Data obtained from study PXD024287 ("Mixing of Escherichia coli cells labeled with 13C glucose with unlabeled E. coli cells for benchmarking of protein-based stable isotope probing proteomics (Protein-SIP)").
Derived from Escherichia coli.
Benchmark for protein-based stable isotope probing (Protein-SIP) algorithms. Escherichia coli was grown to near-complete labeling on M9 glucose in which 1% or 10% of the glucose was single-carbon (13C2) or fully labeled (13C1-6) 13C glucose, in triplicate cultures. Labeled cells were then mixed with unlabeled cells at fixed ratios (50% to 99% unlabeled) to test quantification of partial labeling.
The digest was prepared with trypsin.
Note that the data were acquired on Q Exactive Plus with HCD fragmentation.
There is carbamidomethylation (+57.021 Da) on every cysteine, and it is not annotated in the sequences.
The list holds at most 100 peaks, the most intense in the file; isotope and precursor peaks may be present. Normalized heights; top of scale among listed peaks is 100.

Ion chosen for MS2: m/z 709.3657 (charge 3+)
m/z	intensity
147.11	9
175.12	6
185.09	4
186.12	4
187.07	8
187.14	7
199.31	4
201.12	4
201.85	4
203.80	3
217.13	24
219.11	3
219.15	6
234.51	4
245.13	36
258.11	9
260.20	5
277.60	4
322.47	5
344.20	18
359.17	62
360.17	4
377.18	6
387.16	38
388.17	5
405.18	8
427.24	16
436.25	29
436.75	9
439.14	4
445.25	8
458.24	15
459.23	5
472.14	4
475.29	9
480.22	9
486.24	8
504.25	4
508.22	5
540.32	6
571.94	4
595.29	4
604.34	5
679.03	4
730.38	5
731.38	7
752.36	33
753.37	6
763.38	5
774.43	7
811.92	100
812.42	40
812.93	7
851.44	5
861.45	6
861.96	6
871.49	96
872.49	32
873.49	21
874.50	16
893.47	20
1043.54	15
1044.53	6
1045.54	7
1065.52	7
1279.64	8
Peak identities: 811.92 [y15++] | 871.49 [y8] | 812.42 [y15++ isotope] | 387.16 [b4-H2O] | 245.13 [internal PF] | 872.49 [y8 isotope] | 436.25 [y8++] | 217.13 [internal PF-CO] | 873.49 [y8 2nd isotope] | 344.20 [internal FVP] | 427.24 [y8-H2O++] | 874.50 [y8 3rd isotope] | 475.29 [y4] | 436.75 [y8++ isotope] | 258.11 [b3] | 147.11 [y1] | 445.25 [internal PFVT] | 405.18 [b4] | 187.07 [b2] | 486.24 [b5-H2O] | 1279.64 [y12] | 1065.52 [y10] | 774.43 [y7] | 812.93 [y15++ 2nd isotope] | 861.45 [y16++] | 861.96 [y16++ isotope] | 388.17 [b4-H2O isotope] | 260.20 [y2] | 504.25 [b5] | 201.12 [internal VT] | 219.11 [internal AF]
Rank 1: EGAFVPFVTLGDPGIEQSLK plus a sodium ion in place of a proton (+21.982 Da), site not determined
Reliability: highly likely
Other possibilities: none
Taxon: Escherichia coli | Measured neutral mass: 2125.075 Da